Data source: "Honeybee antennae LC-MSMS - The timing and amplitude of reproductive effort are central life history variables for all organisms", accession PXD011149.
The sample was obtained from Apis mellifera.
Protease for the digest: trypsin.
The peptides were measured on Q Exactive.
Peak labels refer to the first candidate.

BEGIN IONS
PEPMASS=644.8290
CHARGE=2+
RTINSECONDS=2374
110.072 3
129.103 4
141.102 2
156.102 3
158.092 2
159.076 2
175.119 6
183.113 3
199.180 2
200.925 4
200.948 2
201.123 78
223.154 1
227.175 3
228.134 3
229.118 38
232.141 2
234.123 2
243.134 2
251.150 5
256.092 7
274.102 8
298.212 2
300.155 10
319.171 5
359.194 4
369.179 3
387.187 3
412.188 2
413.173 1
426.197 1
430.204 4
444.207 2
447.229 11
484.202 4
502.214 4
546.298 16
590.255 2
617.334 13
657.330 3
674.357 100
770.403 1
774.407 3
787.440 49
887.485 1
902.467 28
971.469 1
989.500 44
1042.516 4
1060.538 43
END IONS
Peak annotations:
y1 175.119
y2 232.141
y3 319.171
y4 447.229
y5 546.298
y6 617.334
y7 674.357
y8 787.440
y9 902.467
y10 989.500
y11 1060.538
b2 229.118
b3 300.155
b4 387.187
b5 502.214
y1-NH3 158.092
y4-NH3 430.204
y7-NH3 657.330
b4-H2O 369.179
b5-H2O 484.202
a2 201.123
a4 359.194
AS internal 159.076
VQ internal 228.134
ASD-H2O internal 256.092
ASD internal 274.102
Likeliest peptide: DIASDIGAVQSGR (near certain)
Modifications: none | Elemental formula: C52H89N17O21 | Calculated mass: 1287.6419 Da | Precursor mass error: +1.2 ppm | Organism: Apis mellifera